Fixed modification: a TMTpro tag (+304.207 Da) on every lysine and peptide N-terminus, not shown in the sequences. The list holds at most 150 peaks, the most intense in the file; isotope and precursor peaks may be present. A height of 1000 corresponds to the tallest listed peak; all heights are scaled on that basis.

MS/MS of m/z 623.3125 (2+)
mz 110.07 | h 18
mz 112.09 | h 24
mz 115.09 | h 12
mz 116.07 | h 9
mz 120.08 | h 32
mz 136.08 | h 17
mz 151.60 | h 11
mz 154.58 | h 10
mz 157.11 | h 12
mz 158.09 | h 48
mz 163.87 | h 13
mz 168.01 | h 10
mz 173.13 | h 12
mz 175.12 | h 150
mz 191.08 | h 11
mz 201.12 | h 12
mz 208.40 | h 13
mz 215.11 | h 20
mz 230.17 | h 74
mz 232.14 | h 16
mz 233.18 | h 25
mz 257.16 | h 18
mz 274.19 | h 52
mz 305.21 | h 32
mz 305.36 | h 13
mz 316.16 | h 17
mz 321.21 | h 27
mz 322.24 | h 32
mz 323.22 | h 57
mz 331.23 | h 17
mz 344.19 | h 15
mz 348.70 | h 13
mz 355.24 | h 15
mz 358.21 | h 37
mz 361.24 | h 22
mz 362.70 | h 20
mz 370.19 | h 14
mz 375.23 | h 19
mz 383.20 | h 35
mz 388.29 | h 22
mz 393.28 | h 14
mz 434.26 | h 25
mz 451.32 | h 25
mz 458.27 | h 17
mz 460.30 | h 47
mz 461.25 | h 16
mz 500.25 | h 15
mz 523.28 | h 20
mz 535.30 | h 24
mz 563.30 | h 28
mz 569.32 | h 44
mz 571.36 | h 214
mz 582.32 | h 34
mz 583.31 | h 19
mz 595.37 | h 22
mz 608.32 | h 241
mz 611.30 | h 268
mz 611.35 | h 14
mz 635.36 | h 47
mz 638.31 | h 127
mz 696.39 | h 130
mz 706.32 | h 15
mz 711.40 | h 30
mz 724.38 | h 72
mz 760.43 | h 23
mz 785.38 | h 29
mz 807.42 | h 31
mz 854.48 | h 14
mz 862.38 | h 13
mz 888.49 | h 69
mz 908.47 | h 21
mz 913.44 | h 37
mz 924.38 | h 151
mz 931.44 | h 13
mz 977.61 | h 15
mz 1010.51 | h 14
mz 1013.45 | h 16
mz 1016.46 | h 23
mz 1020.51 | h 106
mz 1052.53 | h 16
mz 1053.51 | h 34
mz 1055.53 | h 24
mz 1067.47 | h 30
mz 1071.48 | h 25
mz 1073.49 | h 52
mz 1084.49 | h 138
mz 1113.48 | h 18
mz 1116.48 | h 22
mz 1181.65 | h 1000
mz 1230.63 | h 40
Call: W[Dioxidation]DFQTGR
Confidence in the match: 90%
Next best: none in contention
Mods: dioxidation on W1
Molecular formula: C49[13C]7H81N13[15N]2O17
Theoretical neutral mass: 1244.6110 Da
Precursor mass error: -0.5 ppm
Matched intensity: 18%
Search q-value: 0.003
Source protein: Pyruvate dehydrogenase phosphatase regulatory subunit, mitochondrial (Pdpr, Q7TSQ8)
Location: 448-454
Species: Mus musculus
Observed mass: 1244.610 Da
Explained peaks:
| m/z | ion |
|---|---|
| 112.09 | immonium R-17 |
| 120.08 | immonium F |
| 157.11 | y1-18 |
| 158.09 | y1-17 |
| 175.12 | y1 |
| 215.11 | y2-17 |
| 232.14 | y2 |
| 305.21 | tag ion |
| 316.16 | y3-17 |
| 461.25 | y4 |
| 523.28 | b1 |
| 608.32 | y5 |
| 638.31 | b2 |
| 785.38 | b3 |
| 913.44 | b4 |

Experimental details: Material from Mus musculus was analysed. Experimental condition: strain: C57BL/6J; genotype: wild type; mixed in run: ages 6, 15, 24 and 30 months. Digestion was done with trypsin. Analysis was carried out on Orbitrap Fusion Lumos.